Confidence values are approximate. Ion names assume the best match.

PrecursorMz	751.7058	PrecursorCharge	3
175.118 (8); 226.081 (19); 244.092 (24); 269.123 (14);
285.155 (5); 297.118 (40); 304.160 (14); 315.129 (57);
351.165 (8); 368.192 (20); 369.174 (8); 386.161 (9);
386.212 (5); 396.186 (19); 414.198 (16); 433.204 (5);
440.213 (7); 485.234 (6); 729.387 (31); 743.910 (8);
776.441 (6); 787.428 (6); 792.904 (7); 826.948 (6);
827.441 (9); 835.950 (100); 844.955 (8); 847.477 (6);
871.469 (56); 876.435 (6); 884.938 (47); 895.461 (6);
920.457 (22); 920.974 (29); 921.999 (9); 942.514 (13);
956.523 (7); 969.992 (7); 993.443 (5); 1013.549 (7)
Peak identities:
y1 +R: 175.118
y2 +E: 304.160
y3 +E: 433.204
y6 +PAK: 729.387
y8 +PS(+79.97): 993.443
y14(2+): 792.904
y16(2+) +PS: 884.938
y17(2+) +A: 920.457
y18(2+) +V: 969.992
b2 +EN: 244.092
b3 +A: 315.129
b4 +V: 414.198
b5 +A: 485.234
y8-H3PO4: 895.461
y14-H3PO4(2+): 743.910
y15-H3PO4(2+): 787.428
y16-H3PO4(2+): 835.950
y17-H3PO4(2+): 871.469
y19-H3PO4(2+): 956.523
y20-H3PO4(2+): 1013.549
b2-H2O: 226.081
b3-H2O: 297.118
b4-H2O: 396.186
int NAV: 285.155
Interpretation: ENAVAPSPVRAPAPS(+79.97)PAKEER 0.99
Mods: phosphorylation on S15; Molecular formula: C93H154N29O34P; Theoretical neutral mass: 2252.0951 Da; Mass error: +0.2 ppm; Matched intensity: 76%; Measured neutral mass: 2252.096 Da; Residues whose order the peaks leave open: E1-N2, P6-S7, P8-A13, P14-S15, P16-K18

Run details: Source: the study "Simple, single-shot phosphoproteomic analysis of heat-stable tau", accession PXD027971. Species listed for the study: Macaca mulatta and Rattus norvegicus. Experimental condition: material: dorsolateral prefrontal cortex; time: 7 years of age; age group: young; extract: heat-stable fraction, TiO2 phosphopeptide enrichment. Enzyme: trypsin. Source instrument: Q Exactive.